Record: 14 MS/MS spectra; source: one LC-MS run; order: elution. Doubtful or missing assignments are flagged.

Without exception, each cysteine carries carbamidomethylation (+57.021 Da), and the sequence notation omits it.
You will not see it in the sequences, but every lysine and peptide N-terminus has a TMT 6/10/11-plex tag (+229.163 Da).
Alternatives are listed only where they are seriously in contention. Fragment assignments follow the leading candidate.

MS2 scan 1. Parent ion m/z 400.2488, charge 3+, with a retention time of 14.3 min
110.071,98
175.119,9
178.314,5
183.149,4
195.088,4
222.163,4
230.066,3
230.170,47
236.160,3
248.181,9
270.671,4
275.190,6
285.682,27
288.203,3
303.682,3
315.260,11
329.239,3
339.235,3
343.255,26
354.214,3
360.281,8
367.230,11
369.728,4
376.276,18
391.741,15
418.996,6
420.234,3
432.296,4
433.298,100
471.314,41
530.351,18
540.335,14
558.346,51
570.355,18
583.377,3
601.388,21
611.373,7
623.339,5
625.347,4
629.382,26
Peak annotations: 376.28 -> y1 +K, 433.30 -> y2 +G, 570.36 -> y3 +H, 285.68 -> y3++, 343.26 -> b1 +I, 471.31 -> b2 +Q, 558.35 -> b3 +S, 629.38 -> b4 +A, 420.23 -> y6-NH3++, 540.34 -> b3-H2O, 611.37 -> b4-H2O, 315.26 -> a1, 530.35 -> a3, 601.39 -> a4, 195.09 -> internal-HG, 110.07 -> imm(H), 230.17 -> cleaved tag
Call: IQSAHGK
Estimated probability: 99%
Other candidates: none close
Explained intensity: 81%; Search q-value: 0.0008

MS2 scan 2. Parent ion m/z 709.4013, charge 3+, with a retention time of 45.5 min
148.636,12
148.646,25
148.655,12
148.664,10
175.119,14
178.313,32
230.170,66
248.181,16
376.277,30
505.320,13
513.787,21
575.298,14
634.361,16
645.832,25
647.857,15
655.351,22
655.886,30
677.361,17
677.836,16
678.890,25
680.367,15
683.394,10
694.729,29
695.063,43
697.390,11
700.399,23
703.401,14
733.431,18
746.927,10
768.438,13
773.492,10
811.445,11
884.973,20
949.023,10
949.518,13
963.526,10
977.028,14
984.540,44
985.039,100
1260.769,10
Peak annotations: 376.28 -> y1 +K, 505.32 -> y2 +E, 634.36 -> y3 +E, 733.43 -> y4 +V, 677.36 -> y10++, 773.49 -> b3 +KGE, 647.86 -> b8++, 697.39 -> b9++ +V, 746.93 -> b10++ +V, 811.45 -> b11++ +E, 703.40 -> prec-H2O+++, 230.17 -> cleaved tag
Call: KGETPETAVVEEK and a sodium ion in place of a proton (+21.982 Da), position not fixed by the fragments
Estimated probability: 90%
Other candidates: none close

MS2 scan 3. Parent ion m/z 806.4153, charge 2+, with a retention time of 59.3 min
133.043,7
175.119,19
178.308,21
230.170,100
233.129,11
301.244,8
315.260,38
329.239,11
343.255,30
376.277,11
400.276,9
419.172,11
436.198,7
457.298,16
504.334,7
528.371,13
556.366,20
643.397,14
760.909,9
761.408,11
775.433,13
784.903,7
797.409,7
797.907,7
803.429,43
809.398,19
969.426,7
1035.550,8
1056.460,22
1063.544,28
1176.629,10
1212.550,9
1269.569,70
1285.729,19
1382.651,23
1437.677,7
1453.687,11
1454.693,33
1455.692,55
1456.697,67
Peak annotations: 175.12 -> y1 +R, 436.20 -> y3 +CT, 809.40 -> y6 +PYI, 969.43 -> y7 +C, 1056.46 -> y8 +S, 1212.55 -> y10 +GV, 1269.57 -> y11 +G, 343.26 -> b1 +I, 400.28 -> b2 +G, 457.30 -> b3 +G, 556.37 -> b4 +V, 643.40 -> b5 +S, 803.43 -> b6 +C, 1063.54 -> b8 +PY, 1176.63 -> b9 +I, 419.17 -> y3-NH3, 315.26 -> a1, 528.37 -> a4, 775.43 -> a6, 1035.55 -> a8, 797.41 -> prec-H2O++, 797.91 -> prec-NH3++, 133.04 -> imm(C(cam)), 230.17 -> cleaved tag
Call: IGGVSCPYICTR
Estimated probability: 99%
Other candidates: none close
Explained intensity: 63%; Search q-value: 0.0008

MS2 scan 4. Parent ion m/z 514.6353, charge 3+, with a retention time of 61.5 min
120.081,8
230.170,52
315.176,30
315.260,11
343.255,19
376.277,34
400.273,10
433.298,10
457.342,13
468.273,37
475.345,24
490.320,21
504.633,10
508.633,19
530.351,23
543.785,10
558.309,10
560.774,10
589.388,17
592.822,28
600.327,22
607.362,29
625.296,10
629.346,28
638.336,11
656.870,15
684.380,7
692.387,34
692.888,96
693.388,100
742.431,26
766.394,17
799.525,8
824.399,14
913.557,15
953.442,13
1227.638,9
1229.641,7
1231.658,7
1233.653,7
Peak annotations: -
Call: no confident match

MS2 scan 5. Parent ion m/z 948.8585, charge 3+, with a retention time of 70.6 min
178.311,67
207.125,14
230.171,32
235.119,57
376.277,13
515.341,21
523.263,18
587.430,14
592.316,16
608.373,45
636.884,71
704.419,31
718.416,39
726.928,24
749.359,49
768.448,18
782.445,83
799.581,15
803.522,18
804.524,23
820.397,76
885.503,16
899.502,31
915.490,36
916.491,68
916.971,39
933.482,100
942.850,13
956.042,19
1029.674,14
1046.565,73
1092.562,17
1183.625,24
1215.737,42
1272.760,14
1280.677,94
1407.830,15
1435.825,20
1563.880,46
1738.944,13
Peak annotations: 523.26 -> y4, 749.36 -> y6 +PE, 820.40 -> y7 +A, 933.48 -> y8 +I, 1046.57 -> y9 +L, 1183.63 -> y10 +H, 592.32 -> y10++, 1280.68 -> y11 +P, 587.43 -> b1 +K, 799.58 -> b3 +LV, 1029.67 -> b5 +TE, 515.34 -> b5++, 1215.74 -> b7 +AD, 608.37 -> b7++, 1272.76 -> b8 +G, 636.88 -> b8++, 1435.83 -> b9 +Y, 718.42 -> b9++, 1563.88 -> b10 +Q, 782.45 -> b10++, 899.50 -> b12++ +PH, 956.04 -> b13++ +L, 1407.83 -> a9, 942.85 -> prec-NH3+++, 207.13 -> internal-PH-CO, 235.12 -> internal-PH, 230.17 -> cleaved tag
Call: KLVTEADGYQPHLIAPEQGYR isolated at M+1
Estimated probability: 99%
Other candidates: none close
Explained intensity: 73%; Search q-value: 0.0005

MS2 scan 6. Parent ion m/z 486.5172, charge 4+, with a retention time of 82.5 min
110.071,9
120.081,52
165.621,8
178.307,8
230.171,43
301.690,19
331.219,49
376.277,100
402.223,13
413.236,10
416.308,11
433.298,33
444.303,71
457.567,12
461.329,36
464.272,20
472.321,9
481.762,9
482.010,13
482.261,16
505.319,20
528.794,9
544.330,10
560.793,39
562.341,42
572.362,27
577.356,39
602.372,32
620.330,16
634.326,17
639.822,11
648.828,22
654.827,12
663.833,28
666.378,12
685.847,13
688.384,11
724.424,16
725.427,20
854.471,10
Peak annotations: 376.28 -> y1 +K, 433.30 -> y2 +G, 562.34 -> y3 +E, 666.38 -> b4, 402.22 -> b5++ +H, 560.79 -> b8++ +LGM(ox), 634.33 -> b9++ +F, 544.33 -> y3-H2O, 110.07 -> imm(H), 120.08 -> imm(F), 230.17 -> cleaved tag
Call: ADLHHLGM(ox)FLEGK isolated at M+1
Estimated probability: 90%
Other candidates: none close
Explained intensity: 39%; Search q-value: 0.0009

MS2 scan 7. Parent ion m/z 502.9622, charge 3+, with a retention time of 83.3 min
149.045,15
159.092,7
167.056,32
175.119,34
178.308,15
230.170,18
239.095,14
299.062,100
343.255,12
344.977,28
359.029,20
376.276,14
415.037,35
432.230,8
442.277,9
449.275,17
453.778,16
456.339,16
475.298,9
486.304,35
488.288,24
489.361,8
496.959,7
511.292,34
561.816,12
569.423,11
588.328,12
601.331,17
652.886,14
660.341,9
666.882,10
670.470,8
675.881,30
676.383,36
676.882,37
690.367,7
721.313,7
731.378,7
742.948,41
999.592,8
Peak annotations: 175.12 -> y1 +R, 486.30 -> y4 +TPI, 601.33 -> y5 +D, 343.26 -> b1 +I, 456.34 -> b2 +I, 569.42 -> b3 +L, 670.47 -> b4 +T, 721.31 -> y6-NH3, 496.96 -> prec-H2O+++, 230.17 -> cleaved tag
Call: IILTVDDTPIR with a sodium ion in place of a proton (+21.982 Da) (unlocalised)
Estimated probability: 90%
Other candidates: none close

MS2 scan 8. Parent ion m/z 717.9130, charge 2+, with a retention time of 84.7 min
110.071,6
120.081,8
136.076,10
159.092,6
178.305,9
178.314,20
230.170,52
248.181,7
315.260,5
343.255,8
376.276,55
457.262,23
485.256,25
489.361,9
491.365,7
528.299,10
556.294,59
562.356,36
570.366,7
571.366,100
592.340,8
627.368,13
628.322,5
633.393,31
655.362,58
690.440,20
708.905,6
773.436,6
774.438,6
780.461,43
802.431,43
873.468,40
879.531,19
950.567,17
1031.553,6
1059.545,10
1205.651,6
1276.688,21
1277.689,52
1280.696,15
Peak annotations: 376.28 -> y1 +K, 562.36 -> y2 +W, 633.39 -> y3 +A, 780.46 -> y4 +F, 879.53 -> y5 +V, 950.57 -> y6 +A, 485.26 -> b3 +D(-h2o)SA, 556.29 -> b4 +A, 655.36 -> b5 +V, 802.43 -> b6 +F, 873.47 -> b7 +A, 1059.55 -> b8 +W, 457.26 -> a3, 528.30 -> a4, 627.37 -> a5, 774.44 -> a6, 1031.55 -> a8, 708.91 -> prec-H2O++, 120.08 -> imm(F), 159.09 -> imm(W), 230.17 -> cleaved tag
Call: D(-h2o)SAAVFAWK
Estimated probability: 60%
Other candidates: DS(-h2o)AAVFAWK (30%)

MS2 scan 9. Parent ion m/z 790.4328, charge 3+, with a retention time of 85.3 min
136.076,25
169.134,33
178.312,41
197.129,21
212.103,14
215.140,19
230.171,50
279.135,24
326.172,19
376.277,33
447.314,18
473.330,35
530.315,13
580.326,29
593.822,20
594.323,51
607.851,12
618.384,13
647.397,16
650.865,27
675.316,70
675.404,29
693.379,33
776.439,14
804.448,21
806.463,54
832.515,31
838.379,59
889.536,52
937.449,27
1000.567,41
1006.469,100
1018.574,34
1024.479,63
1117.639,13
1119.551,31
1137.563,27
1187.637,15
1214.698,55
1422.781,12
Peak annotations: 376.28 -> y1 +K, 447.31 -> y2 +A, 647.40 -> y4 +AE, 776.44 -> y5 +E, 530.32 -> b3 +SVN, 693.38 -> b4 +Y, 806.46 -> b5 +L, 136.08 -> imm(Y), 230.17 -> cleaved tag
Call: SVNYLPNVLSQM(ox)EAEAK isolated at M+2
Estimated probability: 80%
Other candidates: none close

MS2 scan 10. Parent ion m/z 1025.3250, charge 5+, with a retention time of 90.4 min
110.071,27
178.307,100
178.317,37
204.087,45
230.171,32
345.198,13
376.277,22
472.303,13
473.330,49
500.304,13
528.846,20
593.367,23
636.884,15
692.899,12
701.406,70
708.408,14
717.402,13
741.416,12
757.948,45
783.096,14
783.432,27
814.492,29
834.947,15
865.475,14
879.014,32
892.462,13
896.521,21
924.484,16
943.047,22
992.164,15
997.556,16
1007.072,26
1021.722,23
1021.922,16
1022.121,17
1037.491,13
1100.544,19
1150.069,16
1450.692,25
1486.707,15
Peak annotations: 376.28 -> y1 +K, 473.33 -> y2 +P, 924.48 -> y5 +YCQ, 834.95 -> y10++, 892.46 -> y11++ +D, 1100.54 -> y15++, 1150.07 -> y16++ +V, 1450.69 -> y22++, 472.30 -> b4++, 528.85 -> b5++ +L, 593.37 -> b6++ +E, 636.88 -> b7++ +S, 701.41 -> b8++ +E, 757.95 -> b9++ +I, 814.49 -> b10++ +L, 879.01 -> b11++ +E, 943.05 -> b12++ +Q, 1007.07 -> b13++ +Q, 717.40 -> b14+++ +H, 692.90 -> b8-NH3++, 110.07 -> imm(H), 230.17 -> cleaved tag
Call: KLENLESEILEQQHAGSIDNDVSVDDDKNASDYCQPK isolated at M+2
Estimated probability: 95%
Other candidates: none close
Explained intensity: 56%; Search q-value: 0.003

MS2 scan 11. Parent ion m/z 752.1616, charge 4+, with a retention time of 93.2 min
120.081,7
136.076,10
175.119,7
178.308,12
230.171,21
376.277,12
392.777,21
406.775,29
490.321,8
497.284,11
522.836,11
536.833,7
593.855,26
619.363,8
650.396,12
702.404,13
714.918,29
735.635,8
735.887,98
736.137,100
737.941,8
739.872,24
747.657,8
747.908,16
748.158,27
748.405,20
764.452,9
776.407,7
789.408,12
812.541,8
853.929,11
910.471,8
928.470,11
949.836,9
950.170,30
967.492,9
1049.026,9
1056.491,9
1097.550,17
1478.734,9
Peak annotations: -
Call: unidentified

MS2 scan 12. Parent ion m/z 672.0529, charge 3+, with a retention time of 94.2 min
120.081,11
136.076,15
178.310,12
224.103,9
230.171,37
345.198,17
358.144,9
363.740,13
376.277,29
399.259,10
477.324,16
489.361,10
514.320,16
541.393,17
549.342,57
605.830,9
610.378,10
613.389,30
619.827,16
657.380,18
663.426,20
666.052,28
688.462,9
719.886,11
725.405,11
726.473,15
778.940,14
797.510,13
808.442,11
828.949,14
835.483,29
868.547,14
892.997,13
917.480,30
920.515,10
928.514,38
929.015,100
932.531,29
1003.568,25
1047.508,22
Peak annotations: -
Call: no peptide assigned

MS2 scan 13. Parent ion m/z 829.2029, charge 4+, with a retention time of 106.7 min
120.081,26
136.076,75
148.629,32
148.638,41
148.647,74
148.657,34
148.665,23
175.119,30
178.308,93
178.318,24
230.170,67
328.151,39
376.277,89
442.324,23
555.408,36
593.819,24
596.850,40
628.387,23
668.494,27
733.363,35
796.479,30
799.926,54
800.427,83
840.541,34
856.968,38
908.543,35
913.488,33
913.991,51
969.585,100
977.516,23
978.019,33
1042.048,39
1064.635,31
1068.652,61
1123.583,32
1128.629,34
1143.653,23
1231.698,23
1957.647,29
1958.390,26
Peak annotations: 376.28 -> y1 +K, 596.85 -> y8++, 799.93 -> y11++ +YQD, 913.49 -> y13++ +NI, 977.52 -> y14++ +Q, 442.32 -> b2 +LV, 555.41 -> b3 +L, 668.49 -> b4 +L, 840.54 -> b6 +GD, 969.59 -> b7 +E, 1068.65 -> b8 +V, 120.08 -> imm(F), 136.08 -> imm(Y), 230.17 -> cleaved tag, 800.43 -> y11++ isotope, 913.99 -> y13++ isotope, 978.02 -> y14++ isotope
Call: LVLLGDEVYQQNIYQDERPFISSK isolated at M+1
Estimated probability: 55%
Other candidates: LVLLGDEVYQQN(deam)IYQDERPFISSK (15%); LVLLGDEVYQ(deam)QNIYQDERPFISSK (10%); LVLLGDEVYQQ(deam)NIYQDERPFISSK (5%)

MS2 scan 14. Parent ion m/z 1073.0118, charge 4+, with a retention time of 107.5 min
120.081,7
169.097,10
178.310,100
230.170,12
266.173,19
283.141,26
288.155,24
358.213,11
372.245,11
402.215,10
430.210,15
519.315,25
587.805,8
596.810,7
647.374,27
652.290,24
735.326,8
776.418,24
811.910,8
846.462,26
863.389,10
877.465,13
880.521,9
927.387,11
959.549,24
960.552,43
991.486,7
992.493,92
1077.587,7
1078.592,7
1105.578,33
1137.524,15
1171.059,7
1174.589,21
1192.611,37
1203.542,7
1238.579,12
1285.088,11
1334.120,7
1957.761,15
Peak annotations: 652.29 -> y5, 927.39 -> y8 +GAM(ox), 1137.52 -> y10 +PI, 1238.58 -> y11 +T, 1334.12 -> y23++, 372.25 -> b2 +AA, 519.32 -> b3 +F, 647.37 -> b4 +Q, 776.42 -> b5 +E, 877.47 -> b6 +T, 992.49 -> b7 +D, 1105.58 -> b8 +I, 1192.61 -> b9 +S, 735.33 -> y6-CH4SO, 863.39 -> y8-CH4SO, 1174.59 -> b9-H2O, 1077.59 -> a8, 169.10 -> internal-PA, 283.14 -> internal-PAN, 358.21 -> internal-PLF, 430.21 -> internal-PANF, 120.08 -> imm(F), 230.17 -> cleaved tag, 1078.59 -> a8 isotope
Call: AAFQETDISPANFVYPLFIHEGEEDTPIGAM(ox)PGCYR isolated at M+1
Estimated probability: 75%
Other candidates: AAFQETDISPAN(deam)FVYPLFIHEGEEDTPIGAM(ox)PGCYR (15%)

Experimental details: Taxon: Arabidopsis thaliana. The study asks how the phytochromobilin synthase gene HY2 takes part in the salt stress response of Arabidopsis. Seedlings of wild type (Col-4) and the hy2 mutant were treated with 200 mM NaCl or water (mock) for 5 h. Proteins were compared by TMT6-labelled quantitative proteomics with peptide pre-fractionation. Seedlings lysed in urea/SDS buffer, FASP digestion, TMT6 labelling, offline pre-fractionation on Ultimate 3000, nano-LC-MS/MS on Orbitrap Fusion Lumos with EASY-nLC; Proteome Discoverer 2.1 and Scaffold Q+. Experimental condition: strain: Col-4; material: seedlings; genotype: wild type; medium: half-strength Murashige and Skoog, 1% sucrose, agar; fraction: 5. For digestion, trypsin was used. The instrument was Orbitrap Fusion Lumos, and the fragmentation method was HCD.